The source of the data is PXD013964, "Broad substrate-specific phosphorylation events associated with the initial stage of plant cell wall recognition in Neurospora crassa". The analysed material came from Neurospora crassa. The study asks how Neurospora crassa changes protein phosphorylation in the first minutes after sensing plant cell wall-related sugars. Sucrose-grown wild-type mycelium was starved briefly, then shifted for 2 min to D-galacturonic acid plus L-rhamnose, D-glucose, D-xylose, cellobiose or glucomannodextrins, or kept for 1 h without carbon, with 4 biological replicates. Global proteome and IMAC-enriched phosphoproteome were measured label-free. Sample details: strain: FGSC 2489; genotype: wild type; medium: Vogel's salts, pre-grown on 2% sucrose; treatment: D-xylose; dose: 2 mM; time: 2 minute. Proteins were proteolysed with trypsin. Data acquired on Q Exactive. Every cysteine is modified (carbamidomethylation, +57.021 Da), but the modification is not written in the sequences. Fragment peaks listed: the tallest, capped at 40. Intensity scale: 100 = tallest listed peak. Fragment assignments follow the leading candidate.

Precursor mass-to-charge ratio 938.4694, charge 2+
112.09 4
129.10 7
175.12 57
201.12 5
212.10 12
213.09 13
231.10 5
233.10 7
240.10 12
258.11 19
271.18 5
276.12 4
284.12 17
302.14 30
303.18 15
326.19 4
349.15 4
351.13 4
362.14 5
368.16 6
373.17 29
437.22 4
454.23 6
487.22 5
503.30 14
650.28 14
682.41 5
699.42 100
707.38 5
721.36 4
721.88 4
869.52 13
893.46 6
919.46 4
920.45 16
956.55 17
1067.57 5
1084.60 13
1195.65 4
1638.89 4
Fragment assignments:
- y_6, 699.42
- y_1, 175.12
- b_3-H2O, 258.11
- y_9, 956.55
- y_2, 303.18
- y_4, 503.30
- y_8, 869.52
- y_10, 1084.60
- int. TM, 233.10
- y_10-NH3, 1067.57
- int. TME, 362.14
- int. SI, 201.12
- immonium R-NH3, 112.09
- b_3, 276.12
- y_11-NH3, 1195.65
Rank 1: SSTMEQQQSGIPVSIQR
Confidence: 99%
PTMs: none
Formula: C76H130N24O29S
Monoisotopic mass: 1874.9156 Da
Intensity explained: 56%
Bond coverage: 8 of 16
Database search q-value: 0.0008
Source protein: Protein kinase Yak1 (prk-2, Q7SBT7)
Neutral mass: 1874.924 Da